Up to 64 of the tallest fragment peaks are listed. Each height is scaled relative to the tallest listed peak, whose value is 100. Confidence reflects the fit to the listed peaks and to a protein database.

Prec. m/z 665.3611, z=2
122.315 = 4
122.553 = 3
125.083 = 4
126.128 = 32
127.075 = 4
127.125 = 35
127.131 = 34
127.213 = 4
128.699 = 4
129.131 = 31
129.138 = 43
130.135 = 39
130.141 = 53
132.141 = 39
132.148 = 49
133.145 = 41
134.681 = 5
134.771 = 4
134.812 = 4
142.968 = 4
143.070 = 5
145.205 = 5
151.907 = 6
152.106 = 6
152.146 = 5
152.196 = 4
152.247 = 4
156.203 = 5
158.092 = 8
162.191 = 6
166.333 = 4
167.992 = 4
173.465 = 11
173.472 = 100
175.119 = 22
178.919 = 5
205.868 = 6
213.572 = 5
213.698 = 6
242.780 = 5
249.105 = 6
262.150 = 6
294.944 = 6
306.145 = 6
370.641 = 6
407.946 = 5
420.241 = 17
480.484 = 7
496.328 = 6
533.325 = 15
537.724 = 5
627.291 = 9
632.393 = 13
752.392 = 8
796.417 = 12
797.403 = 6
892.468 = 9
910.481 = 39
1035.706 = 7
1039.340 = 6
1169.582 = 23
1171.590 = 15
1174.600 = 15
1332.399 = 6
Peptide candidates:
  (itraq8)-DIVASFMSR (0.99)
Theoretical neutral mass: 1328.7065 Da
Explained intensity: 16%
Bond coverage: 6 of 8
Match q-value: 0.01
Protein: Nuclear migration protein NUM1 (NUM1, Q00402)
Organism: Saccharomyces cerevisiae
Neutral mass: 1328.708 Da
Ions assigned: 175.119 [y1]; 262.150 [y2]; 627.291 [y5]; 797.403 [y7]; 910.481 [y8]; 420.241 [b1]; 533.325 [b2]; 632.393 [b3]; 158.092 [y1-NH3]; 892.468 [y8-H2O]

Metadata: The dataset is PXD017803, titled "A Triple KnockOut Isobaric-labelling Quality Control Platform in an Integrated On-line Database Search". The biological source of the sample is Saccharomyces cerevisiae. Digestion: trypsin. Method used for fragmentation: HCD.